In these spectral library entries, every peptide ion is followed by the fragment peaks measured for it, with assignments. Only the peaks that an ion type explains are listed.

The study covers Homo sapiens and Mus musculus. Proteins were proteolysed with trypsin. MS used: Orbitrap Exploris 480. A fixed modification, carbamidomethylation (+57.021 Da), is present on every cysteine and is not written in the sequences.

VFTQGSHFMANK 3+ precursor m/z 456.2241
120.0804=100 <Imm-F>
129.1019=52 <y1-18>
130.0859=14 <y1-17>
147.1124=20 <y1>
212.1024=6 <TQ-18 internal>
219.1486=33 <a2>
230.1126=7 <TQ internal>
244.1288=5 <y2-17>
247.1436=6 <b2>
261.1553=8 <y2>
282.1191=5 <GSH internal>
315.1655=2 <y3-17>
332.1924=8 <y3>
372.1662=2 <SHF internal>
374.1829=2 <y6^2>
429.1887=6 <GSHF internal>
446.2097=4 <y8^2>
463.2325=7 <y4>
501.2335=4 <y9-18^2>
501.7267=9 <y9-17^2>
560.7624=4 <y10^2>
610.3016=8 <y5>
747.3607=5 <y6>
834.3889=3 <y7>
874.3852=2 <y8-17>
891.4113=15 <y8>
1002.4484=4 <y9-17>
How sure: secure, 99%